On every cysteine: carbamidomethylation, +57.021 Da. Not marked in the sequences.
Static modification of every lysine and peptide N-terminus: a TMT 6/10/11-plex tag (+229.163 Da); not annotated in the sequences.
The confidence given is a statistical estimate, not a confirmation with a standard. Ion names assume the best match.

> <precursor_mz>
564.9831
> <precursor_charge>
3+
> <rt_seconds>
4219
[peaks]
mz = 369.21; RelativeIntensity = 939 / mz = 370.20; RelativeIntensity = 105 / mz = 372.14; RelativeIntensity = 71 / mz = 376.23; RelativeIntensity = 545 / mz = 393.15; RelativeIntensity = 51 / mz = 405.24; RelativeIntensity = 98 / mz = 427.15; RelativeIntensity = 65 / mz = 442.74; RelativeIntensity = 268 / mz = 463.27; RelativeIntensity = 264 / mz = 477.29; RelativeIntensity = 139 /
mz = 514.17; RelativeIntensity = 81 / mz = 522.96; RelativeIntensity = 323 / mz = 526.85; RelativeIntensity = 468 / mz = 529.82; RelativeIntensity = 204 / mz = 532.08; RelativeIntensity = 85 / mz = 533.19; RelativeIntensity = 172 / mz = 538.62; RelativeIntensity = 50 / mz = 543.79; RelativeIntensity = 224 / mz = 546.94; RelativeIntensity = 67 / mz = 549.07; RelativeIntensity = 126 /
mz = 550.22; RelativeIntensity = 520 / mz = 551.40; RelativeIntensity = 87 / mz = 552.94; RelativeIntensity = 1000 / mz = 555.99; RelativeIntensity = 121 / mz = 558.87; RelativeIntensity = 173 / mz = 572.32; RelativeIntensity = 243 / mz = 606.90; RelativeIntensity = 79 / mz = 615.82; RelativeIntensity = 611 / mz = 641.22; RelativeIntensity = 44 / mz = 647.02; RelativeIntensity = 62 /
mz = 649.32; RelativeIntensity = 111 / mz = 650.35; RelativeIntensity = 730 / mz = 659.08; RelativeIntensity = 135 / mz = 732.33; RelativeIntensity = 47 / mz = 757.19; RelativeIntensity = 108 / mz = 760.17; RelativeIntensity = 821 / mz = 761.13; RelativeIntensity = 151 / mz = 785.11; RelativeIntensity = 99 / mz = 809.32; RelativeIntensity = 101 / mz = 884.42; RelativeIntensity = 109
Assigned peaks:
- 376.23: y1+
- 393.15: b7++
- 405.24: y5++
- 442.74: b8++
- 463.27: y2+
- 522.96: b9++
- 533.19: y3-NH3+
- 550.22: y3+
- 551.40: y3+ M+1
- 558.87: parent-H2O+++
- 572.32: b10++
- 606.90: b11-H2O++
- 615.82: b11++
- 649.32: y4+
- 650.35: b12-H2O++
- 809.32: y5+
- 884.42: b8+
Peptide call: GEGIAGAVCVSSK
Estimated probability: 99%
Modifications: only the fixed ones | Monoisotopic mass: 1691.9282 Da | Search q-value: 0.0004 | From protein: Non-lysosomal glucosylceramidase (Gba2, Q69ZF3) | Residues: 376-388 | Species: Mus musculus

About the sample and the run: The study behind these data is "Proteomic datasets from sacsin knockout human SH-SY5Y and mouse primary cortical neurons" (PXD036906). The sample was sourced from Mus musculus. Proteolysis: trypsin. Precursors were fragmented using CID. Fragment tolerance: 0.5 m/z.